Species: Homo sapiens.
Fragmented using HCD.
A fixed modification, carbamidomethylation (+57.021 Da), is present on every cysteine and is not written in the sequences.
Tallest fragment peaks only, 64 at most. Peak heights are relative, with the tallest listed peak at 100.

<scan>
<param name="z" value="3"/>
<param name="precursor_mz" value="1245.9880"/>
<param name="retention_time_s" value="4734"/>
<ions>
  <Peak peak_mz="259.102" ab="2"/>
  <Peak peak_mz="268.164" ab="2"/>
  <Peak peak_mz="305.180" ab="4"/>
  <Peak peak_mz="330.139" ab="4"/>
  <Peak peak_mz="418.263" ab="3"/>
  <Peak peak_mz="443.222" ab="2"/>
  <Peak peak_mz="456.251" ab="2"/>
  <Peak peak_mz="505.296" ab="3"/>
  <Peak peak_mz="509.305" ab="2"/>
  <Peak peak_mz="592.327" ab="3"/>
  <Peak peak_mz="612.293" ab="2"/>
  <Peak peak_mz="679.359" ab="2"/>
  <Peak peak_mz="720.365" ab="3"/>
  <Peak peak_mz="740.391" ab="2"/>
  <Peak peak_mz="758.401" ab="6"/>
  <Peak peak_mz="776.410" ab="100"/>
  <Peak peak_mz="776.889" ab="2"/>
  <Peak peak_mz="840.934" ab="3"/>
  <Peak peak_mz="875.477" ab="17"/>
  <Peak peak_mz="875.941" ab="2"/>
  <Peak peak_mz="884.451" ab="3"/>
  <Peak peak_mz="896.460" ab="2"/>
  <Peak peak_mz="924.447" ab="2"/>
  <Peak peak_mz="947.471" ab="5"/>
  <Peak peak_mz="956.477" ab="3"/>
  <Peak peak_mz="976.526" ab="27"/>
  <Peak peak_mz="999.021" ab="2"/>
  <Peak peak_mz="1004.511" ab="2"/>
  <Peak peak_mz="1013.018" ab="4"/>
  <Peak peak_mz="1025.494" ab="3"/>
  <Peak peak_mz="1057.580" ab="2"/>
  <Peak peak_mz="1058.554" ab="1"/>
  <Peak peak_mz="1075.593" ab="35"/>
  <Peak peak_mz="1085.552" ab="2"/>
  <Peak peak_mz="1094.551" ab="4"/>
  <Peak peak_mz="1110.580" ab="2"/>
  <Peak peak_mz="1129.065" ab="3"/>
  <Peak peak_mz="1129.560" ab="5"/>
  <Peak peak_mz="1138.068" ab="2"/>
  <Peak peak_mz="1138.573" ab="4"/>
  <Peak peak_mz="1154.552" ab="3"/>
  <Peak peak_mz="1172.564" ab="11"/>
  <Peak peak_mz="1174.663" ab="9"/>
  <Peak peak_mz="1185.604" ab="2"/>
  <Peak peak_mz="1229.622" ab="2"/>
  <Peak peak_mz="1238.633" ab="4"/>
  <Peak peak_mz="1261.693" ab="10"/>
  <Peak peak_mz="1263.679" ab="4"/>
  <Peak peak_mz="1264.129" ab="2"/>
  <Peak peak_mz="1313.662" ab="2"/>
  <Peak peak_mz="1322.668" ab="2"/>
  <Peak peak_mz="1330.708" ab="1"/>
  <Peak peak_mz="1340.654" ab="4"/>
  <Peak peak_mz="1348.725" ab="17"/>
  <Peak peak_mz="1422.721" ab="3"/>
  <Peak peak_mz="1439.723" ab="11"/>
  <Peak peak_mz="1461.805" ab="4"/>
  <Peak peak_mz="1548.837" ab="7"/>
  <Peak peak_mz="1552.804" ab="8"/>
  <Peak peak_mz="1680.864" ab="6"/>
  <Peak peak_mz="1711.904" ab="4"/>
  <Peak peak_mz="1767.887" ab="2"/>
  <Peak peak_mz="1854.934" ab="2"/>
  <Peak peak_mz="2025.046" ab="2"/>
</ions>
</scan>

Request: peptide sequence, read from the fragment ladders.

Neutral precursor mass: 3734.942 Da, from m/z 1245.9880 at charge 3+.

Stepping through the y ions from the C-terminus, beginning from water plus a proton (19.018):
y? 305.180: +286.162 = a gap, left open
y? 418.263: +113.083 = L/I
y? 505.296: +87.033 = S
y? 592.327: +87.031 = S
y? 679.359: +87.032 = S
y? 776.410: +97.051 = P
y? 875.477: +99.067 = V
y? 976.526: +101.049 = T
y? 1075.593: +99.067 = V
y? 1174.663: +99.070 = V
y? 1261.693: +87.030 = S
y? 1348.725: +87.032 = S
y? 1461.805: +113.080 = L/I
y? 1548.837: +87.032 = S
y? 1711.904: +163.067 = Y
Intact peptide (MH+) less the final y ion: 2024.05 = a gap, left open

Beginning at a proton (1.007), read the b ions from the N-terminus:
b? 259.102: +258.095 = a gap consistent with E + E
b? 330.139: +71.037 = A
b? 443.222: +113.083 = L/I
b? 924.447: +481.225 = a gap, left open
b? 1025.494: +101.047 = T
b? 1172.564: +147.070 = F
b? 1340.654: +168.090 = a gap that may be A + P (this step gives no order)
b? 1439.723: +99.069 = V
b? 1552.804: +113.081 = L/I
b? 1680.864: +128.060 = Q
b? 1767.887: +87.023 = S
b? 1854.934: +87.047 = S
b? 2025.046: +170.112 = a gap that may be A + V, or G + L/I (this step gives no order)

These singly charged ions give only part of the sequence: {258.095}AL{481.225}TF{168.090}VLQSS{170.112}YSLSSVVTVPSSSL{286.162}. L is written for L/I.

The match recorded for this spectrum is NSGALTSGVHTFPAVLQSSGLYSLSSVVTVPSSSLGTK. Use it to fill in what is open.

NSG weighs 258.096, for the gap of 258.095.
TSGVH weighs 481.228, for the gap of 481.225.
PA weighs 168.090, for the gap of 168.090.
GL weighs 170.106, for the gap of 170.112.
GTK weighs 286.164, for the gap of 286.162.
Calculated mass 3734.937 Da; observed 3734.942 Da.

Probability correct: 0.99
Marked peaks: 259.102 (b3), 268.164 (internal PAV), 305.180 (y3), 330.139 (b4), 418.263 (y4), 443.222 (b5), 505.296 (y5), 509.305 (internal PAVLQ), 592.327 (y6), 679.359 (y7), 720.365 (b15(2+)), 758.401 (y8-18), 776.410 (y8), 840.934 (b17(2+)), 875.477 (y9), 875.941 (b18-17(2+)), 884.451 (b18(2+)), 924.447 (b10), 947.471 (b20-18(2+)), 956.477 (b20(2+)), 976.526 (y10), 1004.511 (b21-17(2+)), 1013.018 (b21(2+)), 1025.494 (b11), 1057.580 (y11-18), 1075.593 (y11), 1085.552 (b22-18(2+)), 1094.551 (b22(2+)), 1129.065 (b23-18(2+)), 1129.560 (b23-17(2+)), 1138.068 (b23(2+)), 1138.573 (b23(2+) M+1), 1154.552 (b12-18), 1172.564 (b12), 1174.663 (y12), 1185.604 (b24-18(2+)), 1261.693 (y13), 1322.668 (b27-17(2+)), 1330.708 (y14-18), 1340.654 (b14), 1348.725 (y14), 1439.723 (b15), 1461.805 (y15), 1548.837 (y16), 1552.804 (b16), 1680.864 (b17), 1711.904 (y17), 1767.887 (b18), 1854.934 (b19), 2025.046 (b21)